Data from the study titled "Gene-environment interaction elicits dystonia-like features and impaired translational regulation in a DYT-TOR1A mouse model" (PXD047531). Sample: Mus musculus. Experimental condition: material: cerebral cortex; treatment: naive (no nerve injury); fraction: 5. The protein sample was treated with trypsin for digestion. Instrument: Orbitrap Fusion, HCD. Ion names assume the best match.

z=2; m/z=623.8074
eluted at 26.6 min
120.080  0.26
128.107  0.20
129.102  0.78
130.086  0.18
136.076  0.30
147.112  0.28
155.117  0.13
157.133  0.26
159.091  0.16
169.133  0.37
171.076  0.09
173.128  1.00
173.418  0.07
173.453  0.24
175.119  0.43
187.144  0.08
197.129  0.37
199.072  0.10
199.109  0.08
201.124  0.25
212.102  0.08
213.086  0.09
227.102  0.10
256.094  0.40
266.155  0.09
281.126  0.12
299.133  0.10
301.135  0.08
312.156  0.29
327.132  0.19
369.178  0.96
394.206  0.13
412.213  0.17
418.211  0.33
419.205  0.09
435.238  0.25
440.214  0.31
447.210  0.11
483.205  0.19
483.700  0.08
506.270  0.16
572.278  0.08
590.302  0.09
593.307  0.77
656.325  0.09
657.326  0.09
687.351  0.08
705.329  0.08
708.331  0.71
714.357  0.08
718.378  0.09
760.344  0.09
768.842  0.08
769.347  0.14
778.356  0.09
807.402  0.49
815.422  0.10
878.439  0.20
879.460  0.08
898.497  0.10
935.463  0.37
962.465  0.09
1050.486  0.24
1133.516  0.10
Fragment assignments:
- y1, 175.12
- y3, 435.24
- y4, 506.27
- y5, 593.31
- y6, 708.33
- y7, 807.40
- y8, 878.44
- y9, 935.46
- y10, 1050.49
- b2, 197.13
- b3, 312.16
- b4, 369.18
- b5, 440.21
- y3-NH3, 418.21
- a2, 169.13
- Y immonium, 136.08
Interpretation: (+26)-LGDGAVDSAPYR, 85%
PTMs: an acetaldehyde adduct on the N-terminus
Calculated monoisotopic mass: 1245.5990 Da
Mass error: +1.0 ppm
Share of listed intensity explained: 46%
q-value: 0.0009
Source protein: Mitochondrial uncoupling protein 4 (Slc25a27, Q9D6D0)
Measured neutral mass: 1245.600 Da
Order not shown by the fragments: L1-G2, P10-Y11